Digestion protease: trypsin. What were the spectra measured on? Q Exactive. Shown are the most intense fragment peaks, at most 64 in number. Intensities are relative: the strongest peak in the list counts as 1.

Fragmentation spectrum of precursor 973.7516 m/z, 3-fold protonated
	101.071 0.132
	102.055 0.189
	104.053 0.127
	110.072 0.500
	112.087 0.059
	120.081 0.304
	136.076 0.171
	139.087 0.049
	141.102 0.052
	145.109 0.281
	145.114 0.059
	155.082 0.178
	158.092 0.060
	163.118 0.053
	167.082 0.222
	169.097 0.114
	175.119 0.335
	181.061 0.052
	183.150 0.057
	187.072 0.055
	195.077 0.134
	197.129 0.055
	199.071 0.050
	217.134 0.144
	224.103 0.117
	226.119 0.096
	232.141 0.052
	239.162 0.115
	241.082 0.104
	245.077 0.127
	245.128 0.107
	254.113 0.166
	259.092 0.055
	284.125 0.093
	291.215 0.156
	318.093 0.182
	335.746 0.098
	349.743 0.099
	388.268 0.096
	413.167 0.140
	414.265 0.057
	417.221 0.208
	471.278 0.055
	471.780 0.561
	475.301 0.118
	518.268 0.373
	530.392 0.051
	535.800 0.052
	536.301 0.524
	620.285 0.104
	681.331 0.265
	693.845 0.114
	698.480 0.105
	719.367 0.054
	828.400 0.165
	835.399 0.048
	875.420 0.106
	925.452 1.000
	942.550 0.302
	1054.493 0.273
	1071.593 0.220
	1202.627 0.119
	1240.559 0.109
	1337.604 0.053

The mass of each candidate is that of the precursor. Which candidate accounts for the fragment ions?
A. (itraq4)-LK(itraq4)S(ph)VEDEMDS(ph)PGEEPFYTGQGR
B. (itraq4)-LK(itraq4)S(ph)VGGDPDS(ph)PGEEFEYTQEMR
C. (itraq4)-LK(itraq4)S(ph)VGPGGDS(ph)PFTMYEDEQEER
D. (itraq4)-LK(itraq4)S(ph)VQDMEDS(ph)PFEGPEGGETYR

Answer: A
Matched b and y ion counts: 11 for A, 2 for B, 2 for C and 2 for D.

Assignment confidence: very high
Annotation: y1 (175.119), y2 (232.141), y4 (417.221), y5 (518.268), y6 (681.331), y7 (828.400), y8 (925.452), y9 (1054.493), y11 (1240.559), y12 (1337.604), b2 (530.392), y1-NH3 (158.092), b4-H3PO4 (698.480), b4-H3PO4^2 (349.743), b5-H3PO4^2 (414.265), b6-H3PO4 (942.550), b6-H3PO4^2 (471.780), b7-H3PO4 (1071.593), b7-H3PO4^2 (536.301), b8-H3PO4 (1202.627), int. PG (155.082), int. GE (187.072), int. PF-CO (217.134), int. EE-H2O (241.082), int. ED (245.077), int. PF (245.128), int. EE (259.092), int. PGE (284.125), int. PGEE (413.167), imm(Q) (101.071), imm(E) (102.055), imm(M) (104.053), imm(R-NH3) (112.087), imm(F) (120.081), imm(Y) (136.076), tag ion (145.109)